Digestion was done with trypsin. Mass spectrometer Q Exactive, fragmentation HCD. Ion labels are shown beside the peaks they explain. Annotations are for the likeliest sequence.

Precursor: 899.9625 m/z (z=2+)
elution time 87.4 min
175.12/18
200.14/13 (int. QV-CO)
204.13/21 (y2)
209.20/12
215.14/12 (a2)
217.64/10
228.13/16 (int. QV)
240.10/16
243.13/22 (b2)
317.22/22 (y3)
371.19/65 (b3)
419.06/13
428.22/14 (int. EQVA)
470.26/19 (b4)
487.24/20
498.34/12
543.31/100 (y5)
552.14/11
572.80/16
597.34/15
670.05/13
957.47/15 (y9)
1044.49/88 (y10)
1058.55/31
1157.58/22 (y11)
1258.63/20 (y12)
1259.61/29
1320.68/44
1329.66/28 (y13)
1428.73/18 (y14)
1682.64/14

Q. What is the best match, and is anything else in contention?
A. IEQVATISANNDPEIGK (prob. 0.99)

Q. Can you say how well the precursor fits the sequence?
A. Theoretical m/z = 899.9627, thus error = -0.2 ppm.

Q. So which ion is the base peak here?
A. The peak at m/z 543.31 is y5: the last 5 residues (PEIGK), charge 1+.

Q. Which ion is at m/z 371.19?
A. m/z 371.19: b3, the first 3 residues (IEQ), charge 1+.

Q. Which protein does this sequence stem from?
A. Chaperonin GroEL (groEL, O67943), residues 144 to 160.